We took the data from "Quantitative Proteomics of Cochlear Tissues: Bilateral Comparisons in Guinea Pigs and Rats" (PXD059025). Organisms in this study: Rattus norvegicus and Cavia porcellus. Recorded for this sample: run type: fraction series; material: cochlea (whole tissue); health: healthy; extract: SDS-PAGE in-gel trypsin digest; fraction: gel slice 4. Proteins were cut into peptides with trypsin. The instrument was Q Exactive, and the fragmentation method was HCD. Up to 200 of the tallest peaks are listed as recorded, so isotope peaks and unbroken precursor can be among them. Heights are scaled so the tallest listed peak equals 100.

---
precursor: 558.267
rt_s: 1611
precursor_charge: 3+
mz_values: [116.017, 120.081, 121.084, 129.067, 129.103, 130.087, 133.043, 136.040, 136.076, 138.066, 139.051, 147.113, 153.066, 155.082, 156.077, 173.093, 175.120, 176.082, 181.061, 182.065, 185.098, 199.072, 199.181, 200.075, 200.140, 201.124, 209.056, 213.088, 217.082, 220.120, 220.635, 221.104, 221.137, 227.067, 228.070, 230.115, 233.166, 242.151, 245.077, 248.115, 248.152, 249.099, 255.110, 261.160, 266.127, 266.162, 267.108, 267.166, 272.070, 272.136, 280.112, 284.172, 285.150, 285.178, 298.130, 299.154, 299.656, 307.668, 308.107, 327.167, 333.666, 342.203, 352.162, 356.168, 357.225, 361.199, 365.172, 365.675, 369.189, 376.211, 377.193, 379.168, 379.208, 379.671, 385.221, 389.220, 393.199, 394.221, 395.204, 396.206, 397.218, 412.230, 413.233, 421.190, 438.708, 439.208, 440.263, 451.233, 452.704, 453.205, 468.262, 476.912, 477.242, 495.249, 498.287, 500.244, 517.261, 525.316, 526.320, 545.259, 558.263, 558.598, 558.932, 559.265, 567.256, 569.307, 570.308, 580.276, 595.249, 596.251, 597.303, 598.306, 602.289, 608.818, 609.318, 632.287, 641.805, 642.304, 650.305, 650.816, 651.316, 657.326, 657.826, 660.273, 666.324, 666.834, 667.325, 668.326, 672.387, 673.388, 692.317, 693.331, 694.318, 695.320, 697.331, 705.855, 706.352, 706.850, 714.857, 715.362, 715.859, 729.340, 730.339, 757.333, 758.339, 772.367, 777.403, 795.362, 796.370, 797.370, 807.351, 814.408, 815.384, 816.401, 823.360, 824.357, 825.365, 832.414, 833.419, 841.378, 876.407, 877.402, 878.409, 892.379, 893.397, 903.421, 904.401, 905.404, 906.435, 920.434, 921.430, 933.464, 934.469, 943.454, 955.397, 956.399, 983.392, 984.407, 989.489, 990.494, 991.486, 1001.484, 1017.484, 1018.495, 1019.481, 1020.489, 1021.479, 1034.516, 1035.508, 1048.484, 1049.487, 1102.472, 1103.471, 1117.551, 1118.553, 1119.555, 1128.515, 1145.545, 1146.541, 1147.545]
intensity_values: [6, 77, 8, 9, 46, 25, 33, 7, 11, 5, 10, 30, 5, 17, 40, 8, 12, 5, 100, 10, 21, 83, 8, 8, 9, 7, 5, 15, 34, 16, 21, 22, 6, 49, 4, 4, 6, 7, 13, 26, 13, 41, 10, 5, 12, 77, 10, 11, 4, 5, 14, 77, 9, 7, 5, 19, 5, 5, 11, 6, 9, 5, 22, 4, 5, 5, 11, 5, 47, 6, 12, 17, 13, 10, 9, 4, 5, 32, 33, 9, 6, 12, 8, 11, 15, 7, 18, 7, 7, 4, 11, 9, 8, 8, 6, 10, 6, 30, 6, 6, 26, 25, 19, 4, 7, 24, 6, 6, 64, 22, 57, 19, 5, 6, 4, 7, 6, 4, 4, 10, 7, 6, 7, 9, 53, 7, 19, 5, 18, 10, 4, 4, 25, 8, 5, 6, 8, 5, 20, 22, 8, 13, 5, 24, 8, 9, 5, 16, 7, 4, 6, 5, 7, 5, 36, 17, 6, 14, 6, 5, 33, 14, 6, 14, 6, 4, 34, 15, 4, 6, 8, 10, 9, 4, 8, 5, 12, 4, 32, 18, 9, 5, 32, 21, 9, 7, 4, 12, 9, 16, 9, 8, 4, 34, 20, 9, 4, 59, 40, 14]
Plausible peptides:
1. EDPDRVEC[Carbamidomethyl]FLQHK (confidence 99%)
Formula: C71H109N21O24S | Calculated mass: 1671.7675 Da | Intensity explained: 42% | Cleavages seen: 9 of 12 | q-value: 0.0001 | Species: Cavia porcellus | Neutral mass: 1671.779 Da | Order not shown by the fragments: P3-D4, R5-E7
Annotated peaks: 120.081 -> immonium F, 121.084 -> immonium F isotope, 129.103 -> y1-H2O, 130.087 -> y1-NH3, 133.043 -> immonium C(cam), 147.113 -> y1, 217.082 -> a2, 227.067 -> b2-H2O, 228.070 -> b2-H2O isotope, 245.077 -> b2, 266.162 -> y2-H2O, 267.166 -> y2-H2O isotope, 284.172 -> y2, 285.178 -> y2 isotope, 298.130 -> b5-H2O++, 369.189 -> PDR internal, 379.208 -> LQH internal, 385.221 -> RVE internal, 389.220 -> FLQ internal, 394.221 -> y3-H2O, 395.204 -> y3-NH3, 396.206 -> y3-NH3 isotope, 412.230 -> y3, 421.190 -> b7++, 500.244 -> DRVE internal, 525.316 -> y4, 526.320 -> y4 isotope, 558.263 -> precursor+++, 558.598 -> precursor+++ isotope, 558.932 -> precursor+++ 2nd isotope, 559.265 -> precursor+++ 3rd isotope, 595.249 -> b5-H2O, 596.251 -> b5-H2O isotope, 597.303 -> PDRVE internal, 598.306 -> PDRVE internal isotope, 608.818 -> y9++, 609.318 -> y9++ isotope, 657.326 -> y10-H2O++, 657.826 -> y10-H2O++ isotope, 672.387 -> y5, 673.388 -> y5 isotope, 694.318 -> b6-H2O, 695.320 -> b6-H2O isotope, 705.855 -> y11-H2O++, 706.352 -> y11-H2O++ isotope, 706.850 -> y11-H2O++ 2nd isotope, 714.857 -> y11++, 715.362 -> y11++ isotope, 715.859 -> y11++ 2nd isotope, 757.333 -> PDRVEC[Carbamidomethyl] internal, 758.339 -> PDRVEC[Carbamidomethyl] internal isotope, 772.367 -> y12++, 815.384 -> y6-NH3, 823.360 -> b7-H2O, 824.357 -> b7-H2O isotope, 825.365 -> b7-H2O 2nd isotope, 832.414 -> y6, 833.419 -> y6 isotope, 841.378 -> b7, 943.454 -> y7-H2O, 983.392 -> b8-H2O